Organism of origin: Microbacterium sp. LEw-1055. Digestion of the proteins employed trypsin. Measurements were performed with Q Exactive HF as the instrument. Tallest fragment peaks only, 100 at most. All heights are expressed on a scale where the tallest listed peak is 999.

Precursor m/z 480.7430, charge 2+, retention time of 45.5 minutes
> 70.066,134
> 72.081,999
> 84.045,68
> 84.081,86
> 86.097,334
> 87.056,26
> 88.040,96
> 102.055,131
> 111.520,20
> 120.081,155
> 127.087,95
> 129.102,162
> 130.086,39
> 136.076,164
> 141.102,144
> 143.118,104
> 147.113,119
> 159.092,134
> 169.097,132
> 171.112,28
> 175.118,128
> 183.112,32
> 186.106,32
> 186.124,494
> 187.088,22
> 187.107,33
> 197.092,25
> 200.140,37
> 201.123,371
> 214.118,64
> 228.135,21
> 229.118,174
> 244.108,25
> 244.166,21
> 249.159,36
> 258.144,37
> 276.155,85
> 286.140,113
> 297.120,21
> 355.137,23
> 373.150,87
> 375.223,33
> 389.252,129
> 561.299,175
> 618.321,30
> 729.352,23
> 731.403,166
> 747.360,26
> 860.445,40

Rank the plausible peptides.
NVEGWVEK
How sure: firm
Lower-ranked matches: nothing close

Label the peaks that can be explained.
| m/z | ion |
|---|---|
| 147.113 | y1 |
| 276.155 | y2 |
| 375.223 | y3 |
| 561.299 | y4 |
| 618.321 | y5 |
| 747.360 | y6 |
| 214.118 | b2 |
| 129.102 | y1-H2O |
| 130.086 | y1-NH3 |
| 258.144 | y2-H2O |
| 729.352 | y6-H2O |
| 197.092 | b2-NH3 |
| 87.056 | a1 |
| 186.124 | a2 |
| 244.108 | internal GW |
| 355.137 | internal EGW-H2O |
| 373.150 | internal EGW |
| 72.081 | imm(V) |
| 84.045 | imm(E-H2O) |
| 84.081 | imm(K-NH3) |
| 102.055 | imm(E) |
| 159.092 | imm(W) |
Apparently also in the isolation window: VEGIGDTIR [z=2] - y1 175.118, b2 229.118, b3 286.140, y3 389.252, y7 731.403, y8 860.445